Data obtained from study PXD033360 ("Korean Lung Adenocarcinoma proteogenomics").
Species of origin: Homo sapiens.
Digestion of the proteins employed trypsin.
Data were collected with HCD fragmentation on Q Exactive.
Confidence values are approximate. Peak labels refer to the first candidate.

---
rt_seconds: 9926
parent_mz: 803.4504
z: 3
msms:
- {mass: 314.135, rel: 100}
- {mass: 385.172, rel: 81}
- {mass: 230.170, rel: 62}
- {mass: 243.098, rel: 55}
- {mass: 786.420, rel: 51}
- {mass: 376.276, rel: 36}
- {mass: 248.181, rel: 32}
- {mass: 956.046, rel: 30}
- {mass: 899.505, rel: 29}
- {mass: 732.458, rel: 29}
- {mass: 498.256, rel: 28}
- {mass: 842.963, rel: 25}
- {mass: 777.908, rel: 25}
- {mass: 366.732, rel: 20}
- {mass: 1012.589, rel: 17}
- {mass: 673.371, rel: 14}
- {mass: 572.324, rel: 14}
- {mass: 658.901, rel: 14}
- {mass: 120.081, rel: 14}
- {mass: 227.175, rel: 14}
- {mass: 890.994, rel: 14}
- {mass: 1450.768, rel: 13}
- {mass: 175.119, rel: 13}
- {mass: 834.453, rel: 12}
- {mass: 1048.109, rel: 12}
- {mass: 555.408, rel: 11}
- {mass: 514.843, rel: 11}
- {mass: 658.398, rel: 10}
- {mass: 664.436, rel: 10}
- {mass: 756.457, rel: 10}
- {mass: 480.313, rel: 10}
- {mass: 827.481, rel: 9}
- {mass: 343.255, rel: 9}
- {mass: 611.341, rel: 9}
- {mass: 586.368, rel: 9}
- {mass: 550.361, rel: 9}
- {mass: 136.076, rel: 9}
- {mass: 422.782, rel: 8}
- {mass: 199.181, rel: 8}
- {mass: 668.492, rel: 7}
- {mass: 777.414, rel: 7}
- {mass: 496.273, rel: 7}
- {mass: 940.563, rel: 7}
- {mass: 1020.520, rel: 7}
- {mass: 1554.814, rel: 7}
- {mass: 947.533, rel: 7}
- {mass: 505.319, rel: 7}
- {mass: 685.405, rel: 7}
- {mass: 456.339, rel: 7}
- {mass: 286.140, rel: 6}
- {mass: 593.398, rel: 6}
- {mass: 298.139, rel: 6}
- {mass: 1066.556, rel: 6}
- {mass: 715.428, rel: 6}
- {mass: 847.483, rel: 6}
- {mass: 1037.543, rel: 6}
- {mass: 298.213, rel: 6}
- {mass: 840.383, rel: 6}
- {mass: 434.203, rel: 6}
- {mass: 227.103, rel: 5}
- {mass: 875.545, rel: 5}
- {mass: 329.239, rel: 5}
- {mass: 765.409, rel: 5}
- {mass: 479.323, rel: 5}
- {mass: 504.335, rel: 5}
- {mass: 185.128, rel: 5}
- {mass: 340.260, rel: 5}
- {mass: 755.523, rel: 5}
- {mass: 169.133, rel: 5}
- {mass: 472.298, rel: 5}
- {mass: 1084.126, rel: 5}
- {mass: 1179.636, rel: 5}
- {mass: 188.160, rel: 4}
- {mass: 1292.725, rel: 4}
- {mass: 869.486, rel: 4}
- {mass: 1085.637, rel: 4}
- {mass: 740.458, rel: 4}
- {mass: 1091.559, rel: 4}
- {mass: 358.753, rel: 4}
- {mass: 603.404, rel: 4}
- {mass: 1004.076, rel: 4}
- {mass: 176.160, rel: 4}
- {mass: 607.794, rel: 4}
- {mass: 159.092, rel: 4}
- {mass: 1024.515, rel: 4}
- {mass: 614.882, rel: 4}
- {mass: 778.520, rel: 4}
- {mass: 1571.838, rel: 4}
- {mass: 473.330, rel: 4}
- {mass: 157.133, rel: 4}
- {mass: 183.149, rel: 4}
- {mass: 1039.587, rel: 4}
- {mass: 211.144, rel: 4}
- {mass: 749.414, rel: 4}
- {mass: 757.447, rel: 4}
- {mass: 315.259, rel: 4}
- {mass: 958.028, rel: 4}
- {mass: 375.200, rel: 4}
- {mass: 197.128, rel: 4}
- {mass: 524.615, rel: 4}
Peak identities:
m/z 376.276: y(1) +K(tmt)
m/z 505.319: y(2) +E
m/z 732.458: y(4) +AR
m/z 366.732: y(4)(2+)
m/z 847.483: y(5) +D
m/z 673.371: y(10)(2+)
m/z 1571.838: y(12) +PE
m/z 786.420: y(12)(2+)
m/z 842.963: y(13)(2+) +L
m/z 899.505: y(14)(2+) +L
m/z 956.046: y(15)(2+) +L
m/z 1012.589: y(16)(2+) +L
m/z 1048.109: y(17)(2+) +A
m/z 243.098: b(2) +(ac)-AE
m/z 314.135: b(3) +A
m/z 385.172: b(4) +A
m/z 498.256: b(5) +L
m/z 611.341: b(6) +L
m/z 715.428: y(4)-NH3
m/z 1554.814: y(12)-NH3
m/z 777.414: y(12)-H2O(2+)
m/z 777.908: y(12)-NH3(2+)
m/z 834.453: y(13)-NH3(2+)
m/z 890.994: y(14)-NH3(2+)
m/z 947.533: y(15)-NH3(2+)
m/z 1004.076: y(16)-NH3(2+)
m/z 1039.587: y(17)-NH3(2+)
m/z 286.140: a(3)
m/z 157.133: int. AL-CO
m/z 183.149: int. LP-CO
m/z 185.128: int. AL
m/z 199.181: int. LL-CO
m/z 211.144: int. LP
m/z 227.103: int. PE
m/z 227.175: int. LL
m/z 298.139: int. PEA
m/z 298.213: int. ALL
m/z 340.260: int. LLL
m/z 230.170: intact tag
Peptide: (ac)-AEAALLLLPEAAAERDAREK(tmt) [firm]
Modifications: acetylation on the N-terminus and a TMT 6/10/11-plex tag on K20
Calculated mass: 2407.3274 Da
Matched intensity: 64%
Backbone bonds with an ion: 12 of 19
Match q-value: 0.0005
Organism: Homo sapiens
Residues the ladder does not order: A1-E2, P9-E10, A11-R15, A17-R18